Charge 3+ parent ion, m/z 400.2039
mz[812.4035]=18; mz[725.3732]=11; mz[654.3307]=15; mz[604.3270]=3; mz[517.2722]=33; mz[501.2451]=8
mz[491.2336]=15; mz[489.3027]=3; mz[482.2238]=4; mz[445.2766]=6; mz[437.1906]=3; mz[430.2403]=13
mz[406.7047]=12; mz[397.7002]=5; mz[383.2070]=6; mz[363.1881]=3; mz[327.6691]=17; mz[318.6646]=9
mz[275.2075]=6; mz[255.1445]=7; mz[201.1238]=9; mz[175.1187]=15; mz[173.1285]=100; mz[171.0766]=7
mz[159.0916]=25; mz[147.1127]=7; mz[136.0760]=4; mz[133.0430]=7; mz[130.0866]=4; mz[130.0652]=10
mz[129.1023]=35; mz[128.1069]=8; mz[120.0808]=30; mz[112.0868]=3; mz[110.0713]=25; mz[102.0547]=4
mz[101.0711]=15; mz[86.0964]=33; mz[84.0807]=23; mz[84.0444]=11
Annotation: {"y1 +R": 175.1187, "y4 +GPT": 430.2403, "y5 +S": 517.2722, "y6 +H": 654.3307, "y6++": 327.6691, "y7 +A": 725.3732, "y7++": 363.1881, "y8 +S": 812.4035, "y8++": 406.7047, "b2 +TV": 201.1238, "y6-H2O++": 318.6646, "y8-H2O++": 397.7002, "y9-NH3++": 491.2336, "a2": 173.1285, "imm. H": 110.0713, "imm. R-NH3": 112.0868, "imm. W": 159.0916}
Match: TVWSAHSGPTR - 99%
Monoisotopic mass: 1197.5891 Da
Error: +0.7 ppm
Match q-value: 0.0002
Residues the ladder does not order: T1-V2, G8-T10

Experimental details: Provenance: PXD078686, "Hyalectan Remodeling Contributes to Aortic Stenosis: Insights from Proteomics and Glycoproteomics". Taxonomy: Homo sapiens. The sample: material: aortic valve leaflet; extract: 4 M guanidine hydrochloride extract (core matrisome), deglycosylated. Digest: trypsin. Mass spectrometer Q Exactive HF, fragmentation HCD.